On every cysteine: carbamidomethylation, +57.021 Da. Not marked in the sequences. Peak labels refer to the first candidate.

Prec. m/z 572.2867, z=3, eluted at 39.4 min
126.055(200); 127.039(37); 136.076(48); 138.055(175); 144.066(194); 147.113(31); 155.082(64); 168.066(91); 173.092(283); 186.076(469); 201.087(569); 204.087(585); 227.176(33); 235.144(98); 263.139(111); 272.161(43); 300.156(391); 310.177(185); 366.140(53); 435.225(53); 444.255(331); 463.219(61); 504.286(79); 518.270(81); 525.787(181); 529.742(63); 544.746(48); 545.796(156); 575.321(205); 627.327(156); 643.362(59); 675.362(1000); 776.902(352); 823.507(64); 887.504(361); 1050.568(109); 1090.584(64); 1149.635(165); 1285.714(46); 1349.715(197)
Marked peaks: y1 (147.113); y4 (504.286); y8 (887.504); y8++ (444.255); y9 (1050.568); y9++ (525.787); y10 (1149.635); y10++ (575.321); b2 (201.087); b3 (300.156); b4 (463.219); y8-CH4SO (823.507); a2 (173.092); a3 (272.161); a4 (435.225); oxonium HexNAc fragment (138.055); oxonium HexNAc fragment (144.066); oxonium HexNAc-2H2O (168.066); oxonium HexNAc-H2O (186.076); oxonium HexNAc (204.087); oxonium HexHexNAc (366.140); Y1+++ (518.270); Y0++ (675.362); Y1++ (776.902); Y0 (1349.715); int. VY-CO (235.144); int. VY (263.139); Imm-Y (136.076)
First choice: AEVYPS[Glycan:O-HexNAc1Hex1]AKPM[Oxidation]IK
Confidence: probable, 90%
Precursor error: -0.0 ppm
Bond coverage: 5 of 11
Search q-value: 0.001
From protein: Golgi integral membrane protein 4 (GOLIM4, O00461)
Protein positions: 391-402
Protein's organism: Homo sapiens
Observed mass: 1713.838 Da

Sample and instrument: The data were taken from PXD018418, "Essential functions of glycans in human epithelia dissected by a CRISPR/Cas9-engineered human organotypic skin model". Origin (species): Homo sapiens. Recorded for this sample: run type: fraction series; strain: N/TERT-1 keratinocytes; material: cells; medium: Keratinocyte Serum-free Medium; extract: Jacalin LWAC O-GalNAc glycopeptide enrichment after neuraminidase; fraction: high pH fraction 3. Cleaved with trypsin. Measured on Orbitrap Fusion Lumos.